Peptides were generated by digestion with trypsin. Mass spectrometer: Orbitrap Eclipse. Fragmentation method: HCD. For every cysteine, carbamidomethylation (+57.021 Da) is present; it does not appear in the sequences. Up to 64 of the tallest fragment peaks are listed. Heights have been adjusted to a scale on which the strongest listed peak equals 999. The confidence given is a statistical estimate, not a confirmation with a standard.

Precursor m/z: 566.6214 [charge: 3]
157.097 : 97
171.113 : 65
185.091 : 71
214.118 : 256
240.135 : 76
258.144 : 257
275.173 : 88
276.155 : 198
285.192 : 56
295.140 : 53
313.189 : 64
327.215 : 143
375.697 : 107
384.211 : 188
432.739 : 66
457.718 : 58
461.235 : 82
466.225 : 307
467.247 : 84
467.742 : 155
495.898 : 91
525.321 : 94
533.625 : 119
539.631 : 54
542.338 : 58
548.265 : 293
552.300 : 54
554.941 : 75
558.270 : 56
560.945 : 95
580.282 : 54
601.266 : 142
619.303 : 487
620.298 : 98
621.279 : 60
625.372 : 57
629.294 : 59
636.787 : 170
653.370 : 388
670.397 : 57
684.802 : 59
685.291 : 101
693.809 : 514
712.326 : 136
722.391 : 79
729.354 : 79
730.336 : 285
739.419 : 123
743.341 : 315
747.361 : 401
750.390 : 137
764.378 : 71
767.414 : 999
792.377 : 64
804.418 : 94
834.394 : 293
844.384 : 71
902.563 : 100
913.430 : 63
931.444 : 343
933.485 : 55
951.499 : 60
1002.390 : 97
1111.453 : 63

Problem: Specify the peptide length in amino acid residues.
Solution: Peptide length = 16 residues.

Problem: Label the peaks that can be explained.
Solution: internal PS-CO (157.097), b2 (171.113), internal PS (185.091), y2-NH3 (258.144), y2 (275.173), b3 (327.215), b7-NH3^2+ (375.697), b7^2+ (384.211), b8^2+ (432.739), y9-NH3^2+ (457.718), y4 (461.235), y9^2+ (466.225), b9-H2O^2+ (467.247), b9-NH3^2+ (467.742), y5 (548.265), precursor-NH3^3+ (560.945), y6 (619.303), b6 (653.370), y7-H2O (729.354), y7-NH3 (730.336), a7 (739.419), y7 (747.361), b7-NH3 (750.390), y14^2+ (764.378), b7 (767.414), y8 (834.394), y9-H2O (913.430), y9 (931.444), b9-H2O (933.485), b9 (951.499)

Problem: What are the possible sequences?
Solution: AVRPTQNPSQASGEQK [confident, 99%]

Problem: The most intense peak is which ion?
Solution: Ion: b7. m/z: 767.414. Corresponds to the first 7 residues (AVRPTQN), charge 1+.

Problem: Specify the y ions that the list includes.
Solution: y2, y4, y5, y6, y7, y8, y9 and y14.

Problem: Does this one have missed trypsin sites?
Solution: It has none.

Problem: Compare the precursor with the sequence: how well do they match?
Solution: The error is -4.1 ppm relative to the theoretical m/z of 566.6237.